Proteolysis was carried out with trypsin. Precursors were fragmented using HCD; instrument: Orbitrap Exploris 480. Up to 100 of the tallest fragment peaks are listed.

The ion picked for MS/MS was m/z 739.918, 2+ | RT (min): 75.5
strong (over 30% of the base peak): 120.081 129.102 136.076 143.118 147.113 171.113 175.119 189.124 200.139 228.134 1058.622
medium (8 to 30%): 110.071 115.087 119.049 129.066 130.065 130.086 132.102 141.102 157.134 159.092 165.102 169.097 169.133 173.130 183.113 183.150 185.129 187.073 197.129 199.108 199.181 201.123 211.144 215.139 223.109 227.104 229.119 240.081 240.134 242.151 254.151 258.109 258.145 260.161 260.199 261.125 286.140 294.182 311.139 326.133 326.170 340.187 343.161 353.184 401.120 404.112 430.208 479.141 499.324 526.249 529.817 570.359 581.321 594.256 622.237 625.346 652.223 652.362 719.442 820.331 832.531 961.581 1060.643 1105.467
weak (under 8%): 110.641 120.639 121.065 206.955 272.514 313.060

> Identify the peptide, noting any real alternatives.
GISYPELAQLIFK, probability 0.99

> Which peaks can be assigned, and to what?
{"imm F": 120.081, "y1-18": 129.102, "y1-17": 130.086, "imm Y": 136.076, "a2": 143.118, "y1": 147.113, "b2": 171.113, "b3-18": 240.134, "b3": 258.145, "y2": 294.182, "internal PEL": 340.187, "y9^2": 529.817, "y6": 719.442, "y7": 832.531, "y8": 961.581, "y9": 1058.622}

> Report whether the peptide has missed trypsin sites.
None were missed.

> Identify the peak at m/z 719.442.
The ion at m/z 719.442 is y6, corresponding to the last 6 residues (AQLIFK), charge 1+.

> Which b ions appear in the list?
b2 and b3.